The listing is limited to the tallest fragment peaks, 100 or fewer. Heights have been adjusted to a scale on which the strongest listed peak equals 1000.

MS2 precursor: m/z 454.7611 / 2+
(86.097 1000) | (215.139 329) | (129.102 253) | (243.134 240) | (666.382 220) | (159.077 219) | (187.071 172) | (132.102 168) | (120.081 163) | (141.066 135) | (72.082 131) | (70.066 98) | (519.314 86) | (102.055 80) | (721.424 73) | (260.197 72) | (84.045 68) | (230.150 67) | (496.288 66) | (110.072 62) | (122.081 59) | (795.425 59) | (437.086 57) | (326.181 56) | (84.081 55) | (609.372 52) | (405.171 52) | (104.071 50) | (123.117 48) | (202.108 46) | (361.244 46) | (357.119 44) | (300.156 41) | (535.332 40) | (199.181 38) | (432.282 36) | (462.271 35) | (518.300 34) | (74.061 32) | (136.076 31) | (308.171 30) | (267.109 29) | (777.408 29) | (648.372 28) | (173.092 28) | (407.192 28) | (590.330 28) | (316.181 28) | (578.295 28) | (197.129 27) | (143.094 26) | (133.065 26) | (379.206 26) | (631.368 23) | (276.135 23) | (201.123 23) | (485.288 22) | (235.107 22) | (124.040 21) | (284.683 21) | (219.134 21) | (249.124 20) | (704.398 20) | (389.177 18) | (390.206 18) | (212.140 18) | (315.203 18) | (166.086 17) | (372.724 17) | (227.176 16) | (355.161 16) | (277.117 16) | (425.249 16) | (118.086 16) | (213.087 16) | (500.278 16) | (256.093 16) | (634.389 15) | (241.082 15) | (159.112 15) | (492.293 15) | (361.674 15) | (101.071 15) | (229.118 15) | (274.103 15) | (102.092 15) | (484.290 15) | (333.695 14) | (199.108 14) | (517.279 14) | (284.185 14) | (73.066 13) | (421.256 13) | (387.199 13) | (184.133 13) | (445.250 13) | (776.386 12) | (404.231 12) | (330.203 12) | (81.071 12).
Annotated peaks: y1 132.102, y2 260.197, y3 361.244, y4 432.282, y5 519.314, y6 666.382, y6++ 333.695, y7 795.425, b2 243.134, b3 390.206, b7 777.408, y6-H2O 648.372, a2 215.139, SA-H2O internal 141.066, SA internal 159.077, AT internal 173.092, TK-H2O internal 212.140, TK internal 230.150, FS internal 235.107, EF-CO internal 249.124, EF internal 277.117, FSAT internal 407.192, T immonium 74.061, E-H2O immonium 84.045, K-NH3 immonium 84.081, L/I immonium 86.097, E immonium 102.055, F immonium 120.081
Rank 1: LEFSATKL (probable)
Formula: C42H69N9O13 | Error: +6.8 ppm | Share of listed intensity explained: 57% | Bond coverage: 7 of 7 | Protein's organism: Homo sapiens | Precursor neutral mass: 907.508 Da

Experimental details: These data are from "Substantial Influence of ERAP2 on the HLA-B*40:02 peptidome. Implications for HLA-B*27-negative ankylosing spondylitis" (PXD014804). The sample analysed here came from Homo sapiens. Experimental condition: strain: HMy2.C1R transfected with HLA-B*40:02; material: B lymphoblastoid cells; extract: HLA class I-bound peptides (W6/32 immunoaffinity, acid elution). No protease was added before measurement. MS/MS on Q Exactive, fragmentation by HCD.